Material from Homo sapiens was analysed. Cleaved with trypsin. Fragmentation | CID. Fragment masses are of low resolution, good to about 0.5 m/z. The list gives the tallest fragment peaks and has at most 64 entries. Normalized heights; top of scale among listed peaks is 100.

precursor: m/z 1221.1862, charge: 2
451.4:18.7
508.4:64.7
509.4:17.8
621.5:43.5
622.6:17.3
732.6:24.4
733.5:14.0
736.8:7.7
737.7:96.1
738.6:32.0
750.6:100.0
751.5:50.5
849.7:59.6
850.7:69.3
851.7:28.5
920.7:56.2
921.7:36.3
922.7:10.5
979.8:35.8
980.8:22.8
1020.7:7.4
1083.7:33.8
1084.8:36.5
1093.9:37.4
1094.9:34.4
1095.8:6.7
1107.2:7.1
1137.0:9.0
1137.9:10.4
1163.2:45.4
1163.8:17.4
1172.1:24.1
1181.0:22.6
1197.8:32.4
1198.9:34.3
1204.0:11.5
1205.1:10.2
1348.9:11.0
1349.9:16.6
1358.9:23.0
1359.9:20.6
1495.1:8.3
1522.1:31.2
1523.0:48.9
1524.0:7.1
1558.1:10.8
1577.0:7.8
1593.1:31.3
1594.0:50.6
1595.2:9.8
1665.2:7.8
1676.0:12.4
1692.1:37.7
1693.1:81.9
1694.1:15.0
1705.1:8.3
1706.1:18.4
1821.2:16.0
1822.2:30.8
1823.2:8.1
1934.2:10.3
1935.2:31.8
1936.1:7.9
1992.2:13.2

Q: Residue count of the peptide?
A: It contains 13 residues.

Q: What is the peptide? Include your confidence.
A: [TMTpro]-K[TMTpro]LENC[Trioxidation]NYAVELGK[TMTpro]
Certainty: 90%

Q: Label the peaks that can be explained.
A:
  451.4 y1
  508.4 y2
  621.5 y3
  750.6 y4
  849.7 y5
  920.7 y6
  1083.7 y7
  1197.8 y8
  1348.9 y9
  1705.1 y12
  737.7 b1
  850.7 b2
  979.8 b3
  1093.9 b4
  1358.9 b6
  1522.1 b7
  1593.1 b8
  1692.1 b9
  1821.2 b10
  1934.2 b11
  732.6 y4-H2O
  509.4 y2 M+1
  622.6 y3 M+1
  738.6 b1 M+1
  751.5 y4 M+1
  851.7 b2 M+1
  921.7 y6 M+1
  980.8 b3 M+1
  1359.9 b6 M+1

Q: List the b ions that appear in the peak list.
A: b1, b2, b3, b4, b6, b7, b8, b9, b10 and b11.